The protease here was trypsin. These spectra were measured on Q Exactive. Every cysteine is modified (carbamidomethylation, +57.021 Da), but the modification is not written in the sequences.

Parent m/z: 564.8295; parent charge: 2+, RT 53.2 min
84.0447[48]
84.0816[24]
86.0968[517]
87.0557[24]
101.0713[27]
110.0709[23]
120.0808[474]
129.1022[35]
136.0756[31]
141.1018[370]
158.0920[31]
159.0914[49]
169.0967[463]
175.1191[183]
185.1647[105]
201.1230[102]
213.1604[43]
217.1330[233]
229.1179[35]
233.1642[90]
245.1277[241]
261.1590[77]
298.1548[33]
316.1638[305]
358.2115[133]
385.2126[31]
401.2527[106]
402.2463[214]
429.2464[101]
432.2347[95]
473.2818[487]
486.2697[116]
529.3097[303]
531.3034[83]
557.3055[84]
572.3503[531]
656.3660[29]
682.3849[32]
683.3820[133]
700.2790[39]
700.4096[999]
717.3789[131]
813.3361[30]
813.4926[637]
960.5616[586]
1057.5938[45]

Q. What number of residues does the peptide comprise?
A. Residue count: 11.

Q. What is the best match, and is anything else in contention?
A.
1. APFLQVAGGLR [99%]

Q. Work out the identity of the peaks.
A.
84.0447	immonium Q-NH3
86.0968	immonium L/I
101.0713	immonium Q
120.0808	immonium F
141.1018	a2
158.0920	y1-NH3
169.0967	b2
175.1191	y1
217.1330	internal PF-CO
233.1642	internal FL-CO
245.1277	internal PF
261.1590	internal FL
298.1548	b3-H2O
316.1638	b3
358.2115	internal PFL
385.2126	y4-NH3
401.2527	a4
402.2463	y4
429.2464	b4
473.2818	y5
486.2697	internal PFLQ
529.3097	y10++
557.3055	b5
572.3503	y6
656.3660	b6
683.3820	y7-NH3
700.4096	y7
813.4926	y8
960.5616	y9

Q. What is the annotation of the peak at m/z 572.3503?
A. m/z 572.3503 corresponds to y6, i.e. the last 6 residues (VAGGLR), charge 1+.

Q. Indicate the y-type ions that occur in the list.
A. y1, y4, y5, y6, y7, y8, y9 and y10.

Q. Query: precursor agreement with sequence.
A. Calc. m/z 564.8298, error -0.6 ppm.